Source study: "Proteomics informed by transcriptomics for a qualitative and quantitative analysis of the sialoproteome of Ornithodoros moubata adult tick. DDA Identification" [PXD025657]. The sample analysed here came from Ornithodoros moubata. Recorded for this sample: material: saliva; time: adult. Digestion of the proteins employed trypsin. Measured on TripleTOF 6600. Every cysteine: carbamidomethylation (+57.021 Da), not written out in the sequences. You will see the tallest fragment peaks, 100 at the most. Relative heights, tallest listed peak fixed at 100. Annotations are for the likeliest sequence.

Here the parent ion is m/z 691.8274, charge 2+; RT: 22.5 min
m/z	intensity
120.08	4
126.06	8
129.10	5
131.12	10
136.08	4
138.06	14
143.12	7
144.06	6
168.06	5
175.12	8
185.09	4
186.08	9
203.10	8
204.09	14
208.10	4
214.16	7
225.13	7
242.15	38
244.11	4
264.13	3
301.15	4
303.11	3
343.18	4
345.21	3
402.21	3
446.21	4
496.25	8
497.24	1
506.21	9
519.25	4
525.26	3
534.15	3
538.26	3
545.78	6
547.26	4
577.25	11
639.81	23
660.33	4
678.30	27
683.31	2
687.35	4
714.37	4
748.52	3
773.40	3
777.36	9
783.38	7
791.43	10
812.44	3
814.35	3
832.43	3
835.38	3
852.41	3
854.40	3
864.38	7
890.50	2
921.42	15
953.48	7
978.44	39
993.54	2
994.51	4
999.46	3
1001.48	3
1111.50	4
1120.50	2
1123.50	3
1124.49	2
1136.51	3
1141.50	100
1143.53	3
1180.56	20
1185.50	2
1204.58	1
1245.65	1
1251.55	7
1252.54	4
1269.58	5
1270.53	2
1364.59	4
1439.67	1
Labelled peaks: 175.12 [y1], 506.21 [y4], 577.25 [y5], 678.30 [y6], 777.36 [y7], 921.42 [y9], 978.44 [y10], 1141.50 [y11], 1269.58 [y12], 242.15 [b2], 519.25 [b5], 1123.50 [y11-H2O], 1124.49 [y11-NH3], 1251.55 [y12-H2O], 1252.54 [y12-NH3], 225.13 [b2-NH3], 687.35 [b7-H2O], 214.16 [a2], 683.31 [p-NH3++], 136.08 [imm Y]
Sequences that fit:
* IQYGGSVTAGNCR	99%
Calculated mass: 1381.6408 Da
Mass error: -0.4 ppm
Protein's organism: Ornithodoros moubata
Measured neutral mass: 1381.640 Da
Order not shown by the fragments: G10-C12